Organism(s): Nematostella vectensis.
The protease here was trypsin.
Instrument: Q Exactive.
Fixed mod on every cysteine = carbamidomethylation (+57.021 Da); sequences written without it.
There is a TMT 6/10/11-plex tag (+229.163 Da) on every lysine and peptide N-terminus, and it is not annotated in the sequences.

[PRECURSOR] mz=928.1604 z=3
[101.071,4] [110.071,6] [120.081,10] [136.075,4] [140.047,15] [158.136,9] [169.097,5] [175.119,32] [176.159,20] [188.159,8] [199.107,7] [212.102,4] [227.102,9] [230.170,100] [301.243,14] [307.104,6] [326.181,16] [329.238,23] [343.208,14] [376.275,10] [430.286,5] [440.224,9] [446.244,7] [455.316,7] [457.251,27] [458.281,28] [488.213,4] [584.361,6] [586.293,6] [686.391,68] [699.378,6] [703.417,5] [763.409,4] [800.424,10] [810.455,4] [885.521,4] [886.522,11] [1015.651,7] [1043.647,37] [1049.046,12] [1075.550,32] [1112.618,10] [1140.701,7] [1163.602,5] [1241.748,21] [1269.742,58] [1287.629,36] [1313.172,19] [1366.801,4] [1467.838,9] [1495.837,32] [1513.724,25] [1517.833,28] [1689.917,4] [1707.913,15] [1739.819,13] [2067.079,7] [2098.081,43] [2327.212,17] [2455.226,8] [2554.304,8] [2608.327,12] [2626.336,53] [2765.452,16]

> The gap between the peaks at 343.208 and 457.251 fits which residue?
The gap amounts to 114.043; the matching residue is asparagine (N) at residue mass 114.043.

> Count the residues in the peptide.
Residues: 20.

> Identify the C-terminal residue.
Arginine (R)

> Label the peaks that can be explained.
{"175.119": "y1 +R", "343.208": "y3 +PA", "457.251": "y4 +N", "586.293": "y5 +E", "699.378": "y6 +L", "800.424": "y7 +T", "1075.550": "y9 +FQ", "1287.629": "y11 +PD", "1513.724": "y13 +PE", "1739.819": "y15 +PE", "1049.046": "y16^2+ +K", "329.238": "b1 +V", "458.281": "b2 +E", "686.391": "b4 +ID", "1043.647": "b5 +K", "1140.701": "b6 +P", "1269.742": "b7 +E", "1366.801": "b8 +P", "1495.837": "b9 +E", "1707.913": "b11 +PD", "1163.602": "b16^2+", "2608.327": "b19 +NPA", "326.181": "y3-NH3", "440.224": "y4-NH3", "1689.917": "b11-H2O", "2067.079": "b14-NH3", "301.243": "a1", "430.286": "a2", "1015.651": "a5", "1241.748": "a7", "1467.838": "a9", "169.097": "internal PA", "199.107": "internal PE-CO", "212.102": "internal NP", "227.102": "internal PE", "455.316": "internal KP", "488.213": "internal PDFQ", "584.361": "internal KPE", "101.071": "imm. Q", "120.081": "imm. F", "230.170": "cleaved tag"}

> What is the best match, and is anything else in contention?
VEIDKPEPEPDFQTLENPAR
Reliability: 0.99

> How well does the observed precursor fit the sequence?
Taking 928.1603 as the calculated m/z, the error equals +0.1 ppm.